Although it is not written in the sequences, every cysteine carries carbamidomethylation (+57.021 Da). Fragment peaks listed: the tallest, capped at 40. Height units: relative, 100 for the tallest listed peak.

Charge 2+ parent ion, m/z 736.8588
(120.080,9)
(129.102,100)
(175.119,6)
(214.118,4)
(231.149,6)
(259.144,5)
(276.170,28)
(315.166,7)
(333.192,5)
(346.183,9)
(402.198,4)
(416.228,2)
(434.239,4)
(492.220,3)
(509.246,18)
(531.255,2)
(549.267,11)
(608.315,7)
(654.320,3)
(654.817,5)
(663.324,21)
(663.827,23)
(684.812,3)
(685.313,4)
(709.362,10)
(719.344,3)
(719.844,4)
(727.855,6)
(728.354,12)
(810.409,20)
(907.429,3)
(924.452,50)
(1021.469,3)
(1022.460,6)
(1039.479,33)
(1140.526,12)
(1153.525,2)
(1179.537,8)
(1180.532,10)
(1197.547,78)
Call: FKGTN(deam)NTTVYGNR (almost certain)
Mods: deamidation on N5 | Molecular formula: C63H97N19O22 | Calculated mass: 1471.7056 Da | Share of listed intensity explained: 73% | Cleavages seen: 11 of 12
Interpreted peaks: 1197.55 = y_11 | 924.45 = y_8 | 1039.48 = y_9 | 276.17 = b_2 | 663.83 = y_12^2+ 13C | 663.32 = y_12^2+ | 810.41 = y_7 | 509.25 = y_4 | 1140.53 = y_10 | 549.27 = b_5 | 1180.53 = y_11-18 13C | 709.36 = y_6 | 120.08 = imm. F | 346.18 = y_3 | 1179.54 = y_11-18 | 608.32 = y_5 | 727.86 = p-18^2+ | 175.12 = y_1 | 1022.46 = y_9-17 | 333.19 = b_3 | 654.82 = y_12-17^2+ | 259.14 = b_2-17 | 402.20 = KGTN(deam) internal | 434.24 = b_4 | 654.32 = y_12-18^2+ | 492.22 = y_4-17 | 1021.47 = y_9-18 | 907.43 = y_8-17 | 531.26 = b_5-18 | 416.23 = b_4-18

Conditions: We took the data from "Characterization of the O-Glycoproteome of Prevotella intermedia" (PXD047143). This sample is of Prevotella intermedia ATCC 25611 = DSM 20706 origin. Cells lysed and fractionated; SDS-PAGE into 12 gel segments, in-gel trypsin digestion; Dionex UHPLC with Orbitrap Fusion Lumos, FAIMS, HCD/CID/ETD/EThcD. Sample conditions: strain: ATCC 25611. For digestion, trypsin was used. Analysis was carried out on Orbitrap Fusion Lumos.